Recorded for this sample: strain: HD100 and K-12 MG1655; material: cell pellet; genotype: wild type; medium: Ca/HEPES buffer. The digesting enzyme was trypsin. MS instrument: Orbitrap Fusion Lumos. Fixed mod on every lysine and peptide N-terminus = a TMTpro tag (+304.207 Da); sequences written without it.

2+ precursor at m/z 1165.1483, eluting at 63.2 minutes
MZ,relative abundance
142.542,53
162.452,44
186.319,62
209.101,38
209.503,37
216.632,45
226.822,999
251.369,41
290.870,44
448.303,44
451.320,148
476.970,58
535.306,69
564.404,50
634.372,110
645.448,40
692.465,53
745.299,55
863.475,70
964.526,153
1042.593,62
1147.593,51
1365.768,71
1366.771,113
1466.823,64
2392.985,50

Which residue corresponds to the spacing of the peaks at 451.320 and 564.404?
The observed gap, 113.084, agrees with the residue mass of leucine or isoleucine (L/I), 113.084.

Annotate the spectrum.
451.320 y1
564.404 y2
692.465 y3
1365.768 y9
1466.823 y10
535.306 b2
634.372 b3
863.475 b5
964.526 b6
1366.771 y9 13C

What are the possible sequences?
ETVTQTPNIYGEQIK (secure, 99%)

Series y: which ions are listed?
y1, y2, y3, y9 and y10.

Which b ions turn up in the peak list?
b2, b3, b5 and b6.

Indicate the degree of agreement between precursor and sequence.
Calculated m/z 1165.1484 implies an error of -0.1 ppm.